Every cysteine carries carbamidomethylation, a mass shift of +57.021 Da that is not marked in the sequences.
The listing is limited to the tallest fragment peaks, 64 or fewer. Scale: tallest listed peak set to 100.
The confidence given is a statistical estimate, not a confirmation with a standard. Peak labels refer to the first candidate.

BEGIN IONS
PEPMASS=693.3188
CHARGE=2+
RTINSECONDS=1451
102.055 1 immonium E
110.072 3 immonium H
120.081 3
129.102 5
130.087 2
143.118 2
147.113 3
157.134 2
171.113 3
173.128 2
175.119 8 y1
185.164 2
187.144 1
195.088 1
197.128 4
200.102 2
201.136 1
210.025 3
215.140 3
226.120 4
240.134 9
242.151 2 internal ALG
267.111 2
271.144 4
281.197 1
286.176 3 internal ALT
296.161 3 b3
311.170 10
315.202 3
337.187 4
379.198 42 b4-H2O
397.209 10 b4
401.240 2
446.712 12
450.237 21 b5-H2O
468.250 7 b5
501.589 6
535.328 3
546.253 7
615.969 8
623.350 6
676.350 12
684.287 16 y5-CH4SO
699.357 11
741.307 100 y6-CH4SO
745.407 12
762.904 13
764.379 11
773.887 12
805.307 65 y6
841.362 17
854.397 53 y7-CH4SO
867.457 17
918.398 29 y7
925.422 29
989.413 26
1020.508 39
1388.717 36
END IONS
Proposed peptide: (-17.03)-QALTALGCM(+15.99)EHR (prob. 90%)
Elemental formula: C56H92N18O19S2; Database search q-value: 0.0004; Organism: Chlamydomonas reinhardtii; Observed mass: 1384.623 Da; Residues the ladder does not order: Q1-L3, G7-H11

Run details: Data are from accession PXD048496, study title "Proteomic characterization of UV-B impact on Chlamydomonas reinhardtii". The sample was prepared from Chlamydomonas reinhardtii. Recorded for this sample: material: cells, membrane-enriched pellet; treatment: UV-B; time: 16 h; medium: High Salt Medium. Enzymatic digestion was performed using trypsin. MS instrument: Q Exactive HF.